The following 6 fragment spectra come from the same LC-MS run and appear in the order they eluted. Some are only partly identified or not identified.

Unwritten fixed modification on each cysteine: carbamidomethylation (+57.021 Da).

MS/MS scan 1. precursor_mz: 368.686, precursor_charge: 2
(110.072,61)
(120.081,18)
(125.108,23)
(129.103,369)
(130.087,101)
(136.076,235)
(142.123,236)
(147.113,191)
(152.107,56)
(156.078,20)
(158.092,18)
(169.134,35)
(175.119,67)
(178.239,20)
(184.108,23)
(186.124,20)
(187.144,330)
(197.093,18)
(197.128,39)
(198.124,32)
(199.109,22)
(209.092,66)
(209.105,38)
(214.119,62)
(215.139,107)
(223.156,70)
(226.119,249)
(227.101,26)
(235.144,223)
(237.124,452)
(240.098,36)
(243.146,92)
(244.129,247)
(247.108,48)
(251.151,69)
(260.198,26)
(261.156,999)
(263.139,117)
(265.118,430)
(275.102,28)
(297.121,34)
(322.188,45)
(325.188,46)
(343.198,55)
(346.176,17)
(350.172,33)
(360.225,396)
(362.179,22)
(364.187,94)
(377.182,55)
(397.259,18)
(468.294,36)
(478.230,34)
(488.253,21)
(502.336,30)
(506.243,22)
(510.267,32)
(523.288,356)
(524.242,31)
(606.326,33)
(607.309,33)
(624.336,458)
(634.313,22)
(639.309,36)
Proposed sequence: not identified

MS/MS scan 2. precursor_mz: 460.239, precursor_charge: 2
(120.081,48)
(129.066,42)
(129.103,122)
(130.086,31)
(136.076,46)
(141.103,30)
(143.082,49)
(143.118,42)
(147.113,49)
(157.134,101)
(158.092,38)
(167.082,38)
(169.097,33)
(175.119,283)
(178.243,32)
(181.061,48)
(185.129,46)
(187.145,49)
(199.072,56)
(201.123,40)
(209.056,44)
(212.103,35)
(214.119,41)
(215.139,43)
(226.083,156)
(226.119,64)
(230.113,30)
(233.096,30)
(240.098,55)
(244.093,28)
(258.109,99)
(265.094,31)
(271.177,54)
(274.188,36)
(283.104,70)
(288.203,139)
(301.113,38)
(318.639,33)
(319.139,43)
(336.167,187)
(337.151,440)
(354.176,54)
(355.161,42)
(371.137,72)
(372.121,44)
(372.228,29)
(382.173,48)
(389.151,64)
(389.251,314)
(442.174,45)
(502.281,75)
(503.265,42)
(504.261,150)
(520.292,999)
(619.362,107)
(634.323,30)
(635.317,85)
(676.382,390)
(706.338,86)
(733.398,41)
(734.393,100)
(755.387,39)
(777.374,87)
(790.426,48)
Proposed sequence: ENGVMTLR, very strong
Explained intensity: 50%
Order taken from the database: none
Peak identities: 175.119 = y1 | 288.203 = y2 | 389.251 = y3 | 520.292 = y4 | 619.362 = y5 | 676.382 = y6 | 790.426 = y7 | 244.093 = b2 | 301.113 = b3 | 158.092 = y1-NH3 | 271.177 = y2-NH3 | 372.228 = y3-NH3 | 502.281 = y4-H2O | 503.265 = y4-NH3 | 226.083 = b2-H2O | 283.104 = b3-H2O | 382.173 = b4-H2O | 187.145 = internal-TL-CO | 215.139 = internal-TL | 233.096 = internal-MT

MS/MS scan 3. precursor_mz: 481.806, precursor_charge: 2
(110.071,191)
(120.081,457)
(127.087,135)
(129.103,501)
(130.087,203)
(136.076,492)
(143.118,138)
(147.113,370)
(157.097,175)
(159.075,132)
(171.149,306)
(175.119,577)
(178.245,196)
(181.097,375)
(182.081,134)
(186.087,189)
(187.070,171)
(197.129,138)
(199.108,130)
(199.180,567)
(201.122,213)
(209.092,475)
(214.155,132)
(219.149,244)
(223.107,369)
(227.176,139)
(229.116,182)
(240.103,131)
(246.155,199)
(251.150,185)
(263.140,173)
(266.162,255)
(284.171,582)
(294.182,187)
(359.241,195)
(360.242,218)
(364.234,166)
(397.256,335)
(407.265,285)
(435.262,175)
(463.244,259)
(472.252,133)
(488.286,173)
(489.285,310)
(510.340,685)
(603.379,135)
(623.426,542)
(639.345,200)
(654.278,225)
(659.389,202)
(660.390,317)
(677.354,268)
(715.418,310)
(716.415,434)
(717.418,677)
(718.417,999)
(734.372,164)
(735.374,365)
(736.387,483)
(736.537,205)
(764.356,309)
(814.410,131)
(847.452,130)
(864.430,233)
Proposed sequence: EPIIIIHK, strong
Explained intensity: 26%
Order taken from the database: E1-I3
Peak identities: 147.113 = y1 | 284.171 = y2 | 397.256 = y3 | 510.340 = y4 | 623.426 = y5 | 129.103 = y1-H2O | 130.087 = y1-NH3 | 266.162 = y2-H2O | 360.242 = y6-NH3 2+ | 209.092 = b2-H2O | 435.262 = b4-H2O | 199.108 = a2 | 364.234 = internal-IIH | 110.071 = imm. H

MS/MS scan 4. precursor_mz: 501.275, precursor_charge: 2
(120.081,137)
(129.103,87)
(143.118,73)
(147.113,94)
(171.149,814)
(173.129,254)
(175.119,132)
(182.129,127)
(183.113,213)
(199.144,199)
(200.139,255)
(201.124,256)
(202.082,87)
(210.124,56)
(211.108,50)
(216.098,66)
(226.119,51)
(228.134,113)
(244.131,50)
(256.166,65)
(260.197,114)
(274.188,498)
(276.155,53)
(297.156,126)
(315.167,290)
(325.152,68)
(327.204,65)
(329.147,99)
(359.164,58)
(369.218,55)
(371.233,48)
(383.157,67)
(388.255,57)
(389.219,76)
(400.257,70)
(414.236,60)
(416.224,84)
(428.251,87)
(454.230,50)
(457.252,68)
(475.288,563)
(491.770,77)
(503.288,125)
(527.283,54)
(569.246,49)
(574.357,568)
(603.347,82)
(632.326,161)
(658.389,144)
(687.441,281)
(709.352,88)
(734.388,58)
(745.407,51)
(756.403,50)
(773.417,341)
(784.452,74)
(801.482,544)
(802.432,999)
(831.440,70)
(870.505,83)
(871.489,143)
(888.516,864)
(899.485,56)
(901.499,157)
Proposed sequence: unidentified
Seems to contain ions of: VVGIENLEK, charge 2, m/z 500.79; its peaks: 147.113 = y1 | 199.144 = b2 | 256.166 = b3 | 276.155 = y2 | 632.326 = y5 | 745.407 = y6 | 802.432 = y7 | 901.499 = y8

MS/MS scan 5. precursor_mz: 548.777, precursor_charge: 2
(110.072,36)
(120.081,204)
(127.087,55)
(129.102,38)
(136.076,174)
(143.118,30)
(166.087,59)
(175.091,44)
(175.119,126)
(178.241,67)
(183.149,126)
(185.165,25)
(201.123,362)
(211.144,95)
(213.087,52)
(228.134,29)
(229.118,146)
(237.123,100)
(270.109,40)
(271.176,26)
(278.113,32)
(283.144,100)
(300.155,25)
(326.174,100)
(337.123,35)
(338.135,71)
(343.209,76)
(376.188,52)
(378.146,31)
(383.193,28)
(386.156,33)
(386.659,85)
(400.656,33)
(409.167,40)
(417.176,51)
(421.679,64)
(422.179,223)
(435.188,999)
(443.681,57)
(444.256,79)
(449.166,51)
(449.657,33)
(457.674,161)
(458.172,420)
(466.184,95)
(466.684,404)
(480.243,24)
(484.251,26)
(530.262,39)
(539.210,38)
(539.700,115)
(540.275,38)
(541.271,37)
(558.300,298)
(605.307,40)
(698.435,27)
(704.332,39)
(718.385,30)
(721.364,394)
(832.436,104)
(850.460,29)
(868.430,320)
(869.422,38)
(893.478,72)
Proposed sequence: DLFYNTPAR, strong
Explained intensity: 33%
Order taken from the database: D1-L2, P7-A8
Peak identities: 175.119 = y1 | 343.209 = y3 | 444.256 = y4 | 558.300 = y5 | 721.364 = y6 | 868.430 = y7 | 229.118 = b2 | 376.188 = b3 | 541.271 = y5-NH3 | 704.332 = y6-NH3 | 201.123 = a2 | 120.081 = imm. F | 136.076 = imm. Y

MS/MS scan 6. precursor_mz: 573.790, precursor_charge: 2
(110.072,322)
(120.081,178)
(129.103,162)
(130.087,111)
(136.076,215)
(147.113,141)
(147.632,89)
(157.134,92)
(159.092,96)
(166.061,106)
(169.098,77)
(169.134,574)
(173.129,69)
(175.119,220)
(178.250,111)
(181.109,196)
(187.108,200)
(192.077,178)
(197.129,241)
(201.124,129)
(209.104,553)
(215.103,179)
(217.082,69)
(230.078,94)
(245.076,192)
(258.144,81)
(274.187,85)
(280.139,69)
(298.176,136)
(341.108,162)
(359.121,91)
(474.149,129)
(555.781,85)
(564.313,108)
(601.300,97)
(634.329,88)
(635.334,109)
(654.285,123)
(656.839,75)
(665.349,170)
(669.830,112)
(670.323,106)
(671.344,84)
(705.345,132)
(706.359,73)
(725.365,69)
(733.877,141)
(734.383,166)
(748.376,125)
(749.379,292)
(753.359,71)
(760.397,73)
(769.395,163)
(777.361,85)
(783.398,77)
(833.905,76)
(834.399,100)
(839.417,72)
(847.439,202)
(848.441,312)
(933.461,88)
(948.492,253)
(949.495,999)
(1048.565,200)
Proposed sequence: not identified

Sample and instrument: The biological source of the sample is Moorella thermoacetica ATCC 39073. Proteins extracted with 1% SDS and 8 M urea, sonicated, trypsin digested, C18 spin column cleanup; EASY-nano-LC 1200 coupled to Orbitrap Fusion Lumos, DDA, label-free. Recorded for this sample: strain: ATCC 39073. Proteins were cut into peptides with trypsin. How were the spectra acquired? On Orbitrap Fusion Lumos, using HCD.